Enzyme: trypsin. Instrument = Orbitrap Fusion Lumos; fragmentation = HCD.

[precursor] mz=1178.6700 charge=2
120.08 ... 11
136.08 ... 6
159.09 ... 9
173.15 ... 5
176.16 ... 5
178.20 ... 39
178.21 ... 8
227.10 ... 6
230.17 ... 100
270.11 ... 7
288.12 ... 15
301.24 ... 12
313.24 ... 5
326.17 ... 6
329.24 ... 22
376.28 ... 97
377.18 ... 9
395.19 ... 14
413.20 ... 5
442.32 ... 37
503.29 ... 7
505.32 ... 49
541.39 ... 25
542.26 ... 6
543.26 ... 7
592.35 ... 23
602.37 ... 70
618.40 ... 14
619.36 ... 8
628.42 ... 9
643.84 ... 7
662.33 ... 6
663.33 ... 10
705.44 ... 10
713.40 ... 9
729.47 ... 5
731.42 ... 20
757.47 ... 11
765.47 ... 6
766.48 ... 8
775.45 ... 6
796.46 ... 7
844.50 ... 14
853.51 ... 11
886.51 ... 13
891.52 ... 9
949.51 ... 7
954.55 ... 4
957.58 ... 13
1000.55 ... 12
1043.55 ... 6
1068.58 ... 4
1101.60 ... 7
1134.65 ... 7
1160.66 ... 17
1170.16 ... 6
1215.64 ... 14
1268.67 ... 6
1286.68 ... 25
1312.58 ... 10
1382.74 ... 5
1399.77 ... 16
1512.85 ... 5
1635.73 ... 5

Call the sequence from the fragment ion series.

Precursor m/z 1178.6700 at 2+ works out to 2355.325 Da neutral mass.

Reading the y ions from the C-terminus, with water plus a proton (19.018) as the start:
y1 376.28: +357.26 = K(+229.16)
y2 505.32: +129.04 = E
y3 602.37: +97.05 = P
y4 731.42: +129.05 = E
y5 844.50: +113.08 = L/I
y6 957.58: +113.08 = L/I
From the end of the y ladder to the whole peptide (MH+): 1398.75 = unidentified residues

b series, reading in from the N-terminus, initial value a proton (1.007):
b1 329.24: +328.23 = V with the terminal +229.16
b2 442.32: +113.08 = L/I
b3 541.39: +99.07 = V
b4 628.42: +87.03 = S
b5 757.47: +129.05 = E
b6 886.51: +129.04 = E
b7 1000.55: +114.04 = N
b8 1101.60: +101.05 = T
b9 1215.64: +114.04 = N
b10 1286.68: +71.04 = A
b11 1399.77: +113.09 = L/I
b12 1512.85: +113.08 = L/I

The sequence assigned to this spectrum is [+229.1629]-VLVSEENTNAIIIEPEK[+229.1629], and its computed mass is 2355.330 Da. The masses do not tell L from I, so that choice is not read from the ladders.

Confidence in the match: 99%
Assignments:
| m/z | ion |
|---|---|
| 230.17 | intact tag |
| 376.28 | y1 |
| 602.37 | y3 |
| 505.32 | y2 |
| 442.32 | b2 |
| 541.39 | b3 |
| 1286.68 | b10 |
| 329.24 | b1 |
| 731.42 | y4 |
| 1399.77 | b11 |
| 844.50 | y5 |
| 1215.64 | b9 |
| 886.51 | b6 |
| 957.58 | y6 |
| 1000.55 | b7 |
| 301.24 | a1 |
| 757.47 | b5 |
| 628.42 | b4 |
| 713.40 | y4-H2O |
| 1101.60 | b8 |
| 949.51 | y15-NH3(2+) |
| 227.10 | int. EP |
| 1170.16 | p-NH3(2+) |
| 1268.67 | b10-H2O |
| 729.47 | a5 |
| 1512.85 | b12 |
| 1382.74 | b11-NH3 |